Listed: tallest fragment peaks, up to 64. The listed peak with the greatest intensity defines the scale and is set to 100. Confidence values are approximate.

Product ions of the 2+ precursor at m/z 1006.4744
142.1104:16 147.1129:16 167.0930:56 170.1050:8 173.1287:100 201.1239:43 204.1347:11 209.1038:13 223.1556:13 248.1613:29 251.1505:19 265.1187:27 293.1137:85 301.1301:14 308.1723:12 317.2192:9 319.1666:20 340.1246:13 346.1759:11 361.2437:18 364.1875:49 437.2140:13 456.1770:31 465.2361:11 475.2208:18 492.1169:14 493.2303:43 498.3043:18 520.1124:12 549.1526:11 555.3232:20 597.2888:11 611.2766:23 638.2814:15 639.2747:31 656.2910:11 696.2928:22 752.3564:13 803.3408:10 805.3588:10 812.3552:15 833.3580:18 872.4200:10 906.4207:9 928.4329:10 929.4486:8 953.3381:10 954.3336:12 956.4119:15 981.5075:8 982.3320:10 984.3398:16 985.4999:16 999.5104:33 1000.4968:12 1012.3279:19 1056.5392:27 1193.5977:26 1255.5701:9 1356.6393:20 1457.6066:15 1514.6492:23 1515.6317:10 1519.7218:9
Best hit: SIYEYYHALDSD(cam)HLTK (45%); else SIYEYYHALDSDH(cam)LTK (20%)
Neutral mass: 2010.934 Da
Annotated peaks, assuming the first: {"173.1287": "a2", "293.1137": "internal YE", "364.1875": "b3", "201.1239": "b2", "493.2303": "b4", "456.1770": "internal YEY", "248.1613": "y2", "265.1187": "internal YE-CO", "1056.5392": "y9", "1193.5977": "y10", "1514.6492": "b12", "1356.6393": "y11", "251.1505": "internal HL", "498.3043": "y4", "475.2208": "b4-H2O", "361.2437": "y3", "147.1129": "y1", "985.4999": "y8", "956.4119": "b7", "638.2814": "b5-H2O", "301.1301": "internal YH", "223.1556": "internal HL-CO", "209.1038": "internal HA", "437.2140": "internal HALD", "656.2910": "b5", "597.2888": "y10^2", "465.2361": "a4", "346.1759": "b3-H2O", "872.4200": "y7", "1519.7218": "y12", "1255.5701": "b10", "906.4207": "y14^2"}

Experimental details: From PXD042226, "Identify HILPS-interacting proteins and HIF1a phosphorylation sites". This one is from Homo sapiens. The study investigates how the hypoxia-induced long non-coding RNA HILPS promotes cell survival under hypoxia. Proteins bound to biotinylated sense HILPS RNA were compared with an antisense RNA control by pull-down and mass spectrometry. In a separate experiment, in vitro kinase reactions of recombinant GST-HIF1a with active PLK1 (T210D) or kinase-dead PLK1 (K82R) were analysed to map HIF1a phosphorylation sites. Sample conditions: material: in vitro kinase reaction (recombinant GST-HIF1a); treatment: kinase: PLK1 K82R (kinase-dead control). The protease used was trypsin. Instrument: Q Exactive; fragmentation: HCD.